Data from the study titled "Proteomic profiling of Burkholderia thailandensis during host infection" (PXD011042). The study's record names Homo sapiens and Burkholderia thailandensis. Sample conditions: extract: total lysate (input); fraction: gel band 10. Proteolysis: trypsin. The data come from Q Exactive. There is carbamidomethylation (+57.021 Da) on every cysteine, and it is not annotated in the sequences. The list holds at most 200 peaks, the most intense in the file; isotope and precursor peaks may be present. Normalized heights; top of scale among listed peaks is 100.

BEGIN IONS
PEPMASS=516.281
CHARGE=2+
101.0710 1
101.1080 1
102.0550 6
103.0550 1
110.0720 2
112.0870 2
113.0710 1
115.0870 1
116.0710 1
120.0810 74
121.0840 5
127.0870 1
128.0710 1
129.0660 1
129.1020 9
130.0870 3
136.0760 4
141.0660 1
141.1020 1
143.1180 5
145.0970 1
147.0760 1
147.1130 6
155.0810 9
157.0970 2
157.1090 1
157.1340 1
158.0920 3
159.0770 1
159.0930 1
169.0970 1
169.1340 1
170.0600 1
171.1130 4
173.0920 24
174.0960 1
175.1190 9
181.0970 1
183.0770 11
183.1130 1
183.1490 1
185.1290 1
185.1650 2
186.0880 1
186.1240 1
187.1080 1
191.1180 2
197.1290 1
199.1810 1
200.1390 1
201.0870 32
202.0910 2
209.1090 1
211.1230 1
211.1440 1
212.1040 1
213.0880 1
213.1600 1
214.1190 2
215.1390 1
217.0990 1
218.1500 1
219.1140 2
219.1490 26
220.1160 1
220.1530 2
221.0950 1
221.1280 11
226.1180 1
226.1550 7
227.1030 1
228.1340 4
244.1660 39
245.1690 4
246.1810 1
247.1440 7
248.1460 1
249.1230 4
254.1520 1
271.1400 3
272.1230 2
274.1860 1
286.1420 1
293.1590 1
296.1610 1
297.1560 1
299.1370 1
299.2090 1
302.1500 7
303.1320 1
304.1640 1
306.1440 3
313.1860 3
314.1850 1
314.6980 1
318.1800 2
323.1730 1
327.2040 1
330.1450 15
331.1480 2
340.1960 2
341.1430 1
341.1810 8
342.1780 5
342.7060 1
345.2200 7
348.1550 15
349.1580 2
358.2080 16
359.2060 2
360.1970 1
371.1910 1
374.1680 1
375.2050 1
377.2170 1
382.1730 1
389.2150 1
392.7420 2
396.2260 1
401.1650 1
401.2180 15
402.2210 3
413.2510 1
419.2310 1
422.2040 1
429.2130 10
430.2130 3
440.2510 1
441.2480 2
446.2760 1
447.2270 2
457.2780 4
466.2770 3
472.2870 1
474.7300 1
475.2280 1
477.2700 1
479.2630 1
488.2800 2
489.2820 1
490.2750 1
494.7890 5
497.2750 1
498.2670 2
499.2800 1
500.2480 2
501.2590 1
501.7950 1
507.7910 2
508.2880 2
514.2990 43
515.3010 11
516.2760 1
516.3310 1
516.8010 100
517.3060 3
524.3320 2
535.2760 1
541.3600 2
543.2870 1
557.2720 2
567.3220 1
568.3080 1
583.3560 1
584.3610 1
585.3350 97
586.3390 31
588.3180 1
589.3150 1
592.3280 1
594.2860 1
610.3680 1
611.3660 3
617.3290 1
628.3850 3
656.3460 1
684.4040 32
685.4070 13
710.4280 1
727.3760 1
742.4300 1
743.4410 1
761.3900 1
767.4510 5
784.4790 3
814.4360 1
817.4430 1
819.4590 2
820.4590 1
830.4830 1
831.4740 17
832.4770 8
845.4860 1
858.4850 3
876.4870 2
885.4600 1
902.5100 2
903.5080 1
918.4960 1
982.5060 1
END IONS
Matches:
- EAFVAGVNPK | high
Calculated monoisotopic mass: 1030.5447 Da | Cleavages seen: 9 of 9 | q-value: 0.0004 | Organism: Burkholderia thailandensis
Peak annotations: internal AG-CO = 101.07, K immonium = 101.11, a1+ = 102.06, F immonium = 120.08, F immonium isotope = 121.08, internal AG = 129.07, y1-H2O+ = 129.10, y1-NH3+ = 130.09, internal VA-CO = 143.12, y1+ = 147.11, internal GV = 157.10, internal VA = 171.11, a2+ = 173.09, a2+ isotope = 174.10, b2-H2O+ = 183.08, internal VN-CO = 186.12, internal AF-CO = 191.12, b2+ = 201.09, b2+ isotope = 202.09, internal NP = 212.10, internal VN = 214.12, internal AF = 219.11, internal FV-CO = 219.15, internal AF isotope = 220.12, internal FV-CO isotope = 220.15, y2-H2O+ = 226.16, internal VAG = 228.13, y2+ = 244.17, y2+ isotope = 245.17, internal FV = 247.14, internal FV isotope = 248.15, internal GVN = 271.14, internal AFV = 318.18, internal VAGV = 327.20, b3-H2O+ = 330.15, b3-H2O+ isotope = 331.15, y3-H2O+ = 340.20, y3-NH3+ = 341.18, internal AGVN = 342.18, y7++ = 342.71, b3+ = 348.16, b3+ isotope = 349.16, y3+ = 358.21, internal FVAG = 375.21, a4+ = 419.23, b4-H2O+ = 429.21, b4-H2O+ isotope = 430.21, y4-NH3+ = 440.25, b4+ = 447.23, y4+ = 457.28, y5-NH3+ = 497.28, b5-H2O+ = 500.25, y5+ = 514.30, y5+ isotope = 515.30, b6-H2O+ = 557.27, y6-NH3+ = 568.31, y6+ = 585.34, y6+ isotope = 586.34, b7-H2O+ = 656.35, y7+ = 684.40, y7+ isotope = 685.41, y8+ = 831.47, y8+ isotope = 832.48, y9+ = 902.51, y9+ isotope = 903.51